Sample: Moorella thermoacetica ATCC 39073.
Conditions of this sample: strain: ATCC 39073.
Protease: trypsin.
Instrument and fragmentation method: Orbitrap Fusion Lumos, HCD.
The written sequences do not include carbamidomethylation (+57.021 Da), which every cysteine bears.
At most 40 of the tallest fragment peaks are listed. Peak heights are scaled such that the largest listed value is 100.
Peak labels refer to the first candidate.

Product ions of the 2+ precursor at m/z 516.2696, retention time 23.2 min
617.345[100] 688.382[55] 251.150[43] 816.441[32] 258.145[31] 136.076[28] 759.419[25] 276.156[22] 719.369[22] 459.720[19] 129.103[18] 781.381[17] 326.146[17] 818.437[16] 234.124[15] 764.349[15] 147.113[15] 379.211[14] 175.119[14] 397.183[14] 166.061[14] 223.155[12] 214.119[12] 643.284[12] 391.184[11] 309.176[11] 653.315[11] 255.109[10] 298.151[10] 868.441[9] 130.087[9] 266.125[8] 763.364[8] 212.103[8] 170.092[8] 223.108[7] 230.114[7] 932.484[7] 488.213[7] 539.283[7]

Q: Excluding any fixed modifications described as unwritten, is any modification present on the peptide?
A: No modifications to list.

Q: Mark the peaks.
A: y1 +R 175.119, y5 617.345, y5^2 309.176, y6 +A 688.382, y7 +A 759.419, y8 +G 816.441, b4-H2O 255.109, b5-H2O 326.146, b6-H2O 397.183, TGA-H2O internal 212.103, TGA internal 230.114

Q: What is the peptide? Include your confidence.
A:
* GGTGAAPTMIR (confidence 99%)

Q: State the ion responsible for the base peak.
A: The annotation at m/z 617.345 is y5, which stands for the last 5 residues (PTMIR), charge 1+.